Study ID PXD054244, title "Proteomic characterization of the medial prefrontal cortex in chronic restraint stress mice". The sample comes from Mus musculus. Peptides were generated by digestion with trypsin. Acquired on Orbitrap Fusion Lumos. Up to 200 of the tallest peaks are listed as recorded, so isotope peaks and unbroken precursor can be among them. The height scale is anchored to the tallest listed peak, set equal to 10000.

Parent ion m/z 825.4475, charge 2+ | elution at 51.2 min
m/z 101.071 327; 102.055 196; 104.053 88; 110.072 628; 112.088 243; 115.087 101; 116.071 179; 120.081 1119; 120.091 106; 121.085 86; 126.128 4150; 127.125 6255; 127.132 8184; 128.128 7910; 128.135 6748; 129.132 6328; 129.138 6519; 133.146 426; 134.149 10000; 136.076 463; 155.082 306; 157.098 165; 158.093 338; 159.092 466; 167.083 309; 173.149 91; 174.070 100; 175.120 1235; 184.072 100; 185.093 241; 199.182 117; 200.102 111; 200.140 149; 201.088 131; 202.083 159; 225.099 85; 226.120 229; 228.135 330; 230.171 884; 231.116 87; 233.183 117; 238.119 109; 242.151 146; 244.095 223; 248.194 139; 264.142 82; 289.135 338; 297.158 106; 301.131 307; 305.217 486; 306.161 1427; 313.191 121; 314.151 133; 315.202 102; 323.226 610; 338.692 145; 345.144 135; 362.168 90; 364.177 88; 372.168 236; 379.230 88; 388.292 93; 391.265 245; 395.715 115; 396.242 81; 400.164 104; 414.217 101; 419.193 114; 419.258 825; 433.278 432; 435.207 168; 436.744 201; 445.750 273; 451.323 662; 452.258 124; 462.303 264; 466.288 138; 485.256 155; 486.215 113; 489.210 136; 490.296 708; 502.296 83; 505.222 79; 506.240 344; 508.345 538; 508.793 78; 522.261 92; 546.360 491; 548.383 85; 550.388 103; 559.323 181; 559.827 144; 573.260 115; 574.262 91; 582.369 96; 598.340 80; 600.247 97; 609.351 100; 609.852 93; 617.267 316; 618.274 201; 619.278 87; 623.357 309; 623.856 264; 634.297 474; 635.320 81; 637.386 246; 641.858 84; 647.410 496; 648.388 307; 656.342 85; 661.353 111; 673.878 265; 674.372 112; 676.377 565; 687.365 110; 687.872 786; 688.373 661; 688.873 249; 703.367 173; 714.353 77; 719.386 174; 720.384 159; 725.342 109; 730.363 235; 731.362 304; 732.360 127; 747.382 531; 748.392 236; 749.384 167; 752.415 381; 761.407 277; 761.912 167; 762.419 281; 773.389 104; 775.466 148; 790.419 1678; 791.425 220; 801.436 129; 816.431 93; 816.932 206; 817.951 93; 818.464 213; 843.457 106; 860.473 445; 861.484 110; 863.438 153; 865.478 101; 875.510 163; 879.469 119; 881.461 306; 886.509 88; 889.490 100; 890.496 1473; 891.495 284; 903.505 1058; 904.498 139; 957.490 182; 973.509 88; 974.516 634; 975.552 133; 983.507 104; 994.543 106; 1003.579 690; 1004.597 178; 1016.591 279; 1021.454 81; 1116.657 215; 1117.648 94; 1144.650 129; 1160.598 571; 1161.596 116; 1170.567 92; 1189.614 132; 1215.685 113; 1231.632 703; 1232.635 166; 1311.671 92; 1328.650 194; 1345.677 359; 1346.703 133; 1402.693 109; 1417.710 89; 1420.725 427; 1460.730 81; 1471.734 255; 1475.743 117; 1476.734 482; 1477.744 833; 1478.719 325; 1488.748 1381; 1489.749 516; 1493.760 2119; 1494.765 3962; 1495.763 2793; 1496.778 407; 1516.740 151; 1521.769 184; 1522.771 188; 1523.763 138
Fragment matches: 175.12 [y1 +R] | 306.16 [y2 +M] | 435.21 [y3 +E] | 506.24 [y4 +A] | 634.30 [y5 +Q] | 747.38 [y6 +I] | 860.47 [y7 +I] | 974.52 [y8 +N] | 1160.60 [y9 +W] | 1231.63 [y10 +A] | 419.26 [b1 +(+304.21)-N] | 490.30 [b2 +A] | 676.38 [b3 +W] | 790.42 [b4 +N] | 903.51 [b5 +I] | 1016.59 [b6 +I] | 1144.65 [b7 +Q] | 1215.69 [b8 +A] | 158.09 [y1-NH3] | 289.14 [y2-NH3] | 489.21 [y4-NH3] | 617.27 [y5-NH3] | 730.36 [y6-NH3] | 957.49 [y8-NH3] | 773.39 [b4-NH3] | 391.27 [a1] | 462.30 [a2] | 648.39 [a3] | 875.51 [a5] | 1116.66 [a7] | 816.43 [p-H2O(2+)] | 816.93 [p-NH3(2+)] | 313.19 [int IQA] | 372.17 [int AWN] | 414.22 [int WNI] | 485.26 [int AWNI] | 101.07 [Imm-Q] | 102.06 [Imm-E] | 104.05 [Imm-M] | 112.09 [Imm-R-NH3] | 159.09 [Imm-W] | 305.22 [tag ion] | 126.13 [reporter] | 127.13 [reporter] | 127.13 [reporter] | 128.13 [reporter] | 128.14 [reporter] | 129.13 [reporter] | 129.14 [reporter] | 133.15 [reporter] | 134.15 [reporter] | 618.27 [y5-NH3 iso1] | 619.28 [y5-NH3 iso2] | 791.43 [b4 iso1] | 861.48 [y7 iso1] | 1161.60 [y9 iso1] | 1232.64 [y10 iso1]
ID: (+304.21)-NAWNIIQAEMR (confidence 99%)
Mods: a TMTpro tag on the N-terminus
Monoisotopic mass: 1648.8680 Da
Matched intensity: 65%
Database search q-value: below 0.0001
Protein's organism: Mus musculus
Observed mass: 1648.880 Da